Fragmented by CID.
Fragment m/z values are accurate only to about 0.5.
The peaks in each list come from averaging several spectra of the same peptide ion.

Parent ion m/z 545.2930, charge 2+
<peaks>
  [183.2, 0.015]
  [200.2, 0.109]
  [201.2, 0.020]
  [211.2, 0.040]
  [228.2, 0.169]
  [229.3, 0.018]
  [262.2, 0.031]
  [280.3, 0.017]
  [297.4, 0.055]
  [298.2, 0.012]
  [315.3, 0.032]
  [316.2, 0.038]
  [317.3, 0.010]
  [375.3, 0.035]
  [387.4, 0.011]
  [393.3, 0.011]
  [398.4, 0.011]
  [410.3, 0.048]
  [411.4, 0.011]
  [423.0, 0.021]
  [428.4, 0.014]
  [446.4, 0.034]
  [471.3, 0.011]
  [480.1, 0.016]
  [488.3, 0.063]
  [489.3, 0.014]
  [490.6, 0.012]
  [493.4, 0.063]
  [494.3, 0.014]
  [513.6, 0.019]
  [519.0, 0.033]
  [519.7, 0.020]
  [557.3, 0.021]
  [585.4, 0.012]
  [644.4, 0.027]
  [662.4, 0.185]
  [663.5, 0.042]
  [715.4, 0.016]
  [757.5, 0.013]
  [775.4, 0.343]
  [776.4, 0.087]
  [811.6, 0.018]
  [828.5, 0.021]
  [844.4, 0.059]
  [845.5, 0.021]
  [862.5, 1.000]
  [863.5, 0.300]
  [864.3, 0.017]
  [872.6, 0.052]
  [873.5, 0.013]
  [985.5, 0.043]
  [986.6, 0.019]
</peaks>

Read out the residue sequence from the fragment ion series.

Precursor: m/z 545.2930; charge: 2+; neutral mass: 1088.571 Da.

The y series is read from the C-terminus and starts from water plus a proton (19.018):
y2 262.2: +243.2 = perhaps D + K/Q, or E + N, or G + W, or R + S (order unknown)
y3 375.3: +113.1 = L/I
y4 446.4: +71.1 = A
y6 662.4: +216.0 = perhaps C + L/I, or D + T, or E + S (order unknown)
y7 775.4: +113.0 = L/I
y8 862.5: +87.1 = S
Spacing between the final y ion and MH+: 227.1 = perhaps A + R, or K/Q + V, or L/I + N (order unknown)

b ions, from the N-terminus, starting at a proton (1.007):
b2 228.2: +227.2 = perhaps A + R, or K/Q + V, or L/I + N (order unknown)
b3 315.3: +87.1 = S
b5 557.3: +242.0 = perhaps E + L/I, or K/Q + N (order unknown)
b7 715.4: +158.1 = perhaps A + S, or G + T (order unknown)
b8 828.5: +113.1 = L/I
Difference between MH+ less water and the last b ion: 243.1 = perhaps D + K/Q, or E + N, or G + W, or R + S (order unknown)

b 557.3 plus y 662.4 differs from the neutral mass plus two protons by 129.1 = E
b 557.3 plus y 446.4 differs from the neutral mass plus two protons by 86.9 = S

Together the steps give <227.2>SLESAL<243.2>, with each open stretch written as its mass. L is written for L/I.

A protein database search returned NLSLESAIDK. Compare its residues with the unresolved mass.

227.2 Da is NL, whose residues add up to 227.127.
243.2 Da is DK, whose residues add up to 243.122.
Peptide mass: 1088.571 Da (calculated).

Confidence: very high
Annotation: 262.2 is y2 +DK, 375.3 is y3 +I, 446.4 is y4 +A, 662.4 is y6 +ES, 775.4 is y7 +L, 862.5 is y8 +S, 488.3 is y9^2+ +L, 228.2 is b2 +NL, 315.3 is b3 +S, 557.3 is b5 +LE, 715.4 is b7 +SA, 828.5 is b8 +I, 211.2 is b2-17, 410.3 is b4-18, 200.2 is a2, 663.5 is y6 13C, 776.4 is y7 13C, 863.5 is y8 13C